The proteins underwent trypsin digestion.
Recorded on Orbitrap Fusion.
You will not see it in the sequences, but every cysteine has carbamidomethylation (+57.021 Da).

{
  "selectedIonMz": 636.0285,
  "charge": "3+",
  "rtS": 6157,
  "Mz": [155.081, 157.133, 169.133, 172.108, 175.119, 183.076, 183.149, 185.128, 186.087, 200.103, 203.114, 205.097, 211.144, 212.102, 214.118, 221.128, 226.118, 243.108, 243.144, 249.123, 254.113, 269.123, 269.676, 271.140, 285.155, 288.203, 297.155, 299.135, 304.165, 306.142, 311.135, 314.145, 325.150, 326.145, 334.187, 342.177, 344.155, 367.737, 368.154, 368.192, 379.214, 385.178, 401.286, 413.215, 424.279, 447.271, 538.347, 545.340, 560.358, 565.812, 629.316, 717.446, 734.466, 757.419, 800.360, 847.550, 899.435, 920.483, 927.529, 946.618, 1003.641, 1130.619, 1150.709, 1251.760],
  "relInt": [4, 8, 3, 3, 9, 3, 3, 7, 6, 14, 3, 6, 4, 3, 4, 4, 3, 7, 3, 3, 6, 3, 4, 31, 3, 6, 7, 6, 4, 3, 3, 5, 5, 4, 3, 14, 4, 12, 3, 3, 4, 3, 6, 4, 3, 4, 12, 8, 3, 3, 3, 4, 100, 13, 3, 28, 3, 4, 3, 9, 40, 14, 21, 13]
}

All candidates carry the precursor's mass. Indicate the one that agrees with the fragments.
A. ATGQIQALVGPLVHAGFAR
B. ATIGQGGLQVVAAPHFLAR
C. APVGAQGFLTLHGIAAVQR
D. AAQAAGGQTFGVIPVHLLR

Option D, AAQAAGGQTFGVIPVHLLR. Compare the matched b and y ions: 3 for A, 1 for B, 1 for C and 16 for D.

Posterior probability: 0.98
Assignments:
175.119 → y1 +R
288.203 → y2 +L
401.286 → y3 +L
538.347 → y4 +H
269.676 → y4^2
734.466 → y6 +PV
367.737 → y6^2
847.550 → y7 +I
424.279 → y7^2
946.618 → y8 +V
1003.641 → y9 +G
1150.709 → y10 +F
1251.760 → y11 +T
271.140 → b3 +AAQ
342.177 → b4 +A
413.215 → b5 +A
717.446 → y6-17
254.113 → b3-17
325.150 → b4-17
243.144 → a3
172.108 → int. AQ-28
183.149 → int. IP-28
186.087 → int. GQ
200.103 → int. AQ
205.097 → int. FG
211.144 → int. IP
221.128 → int. TF-28
243.108 → int. GGQ
249.123 → int. TF
304.165 → int. FGV
306.142 → int. TFG
314.145 → int. AGGQ
334.187 → int. PVH
344.155 → int. GGQT
447.271 → int. IPVH
560.358 → int. PVHLL
Likely interfering peptide: IAFDNLTPLYPDERLK [z=3] - b2 185.128, y4 545.340, y6 757.419, y7 920.483, y9 1130.619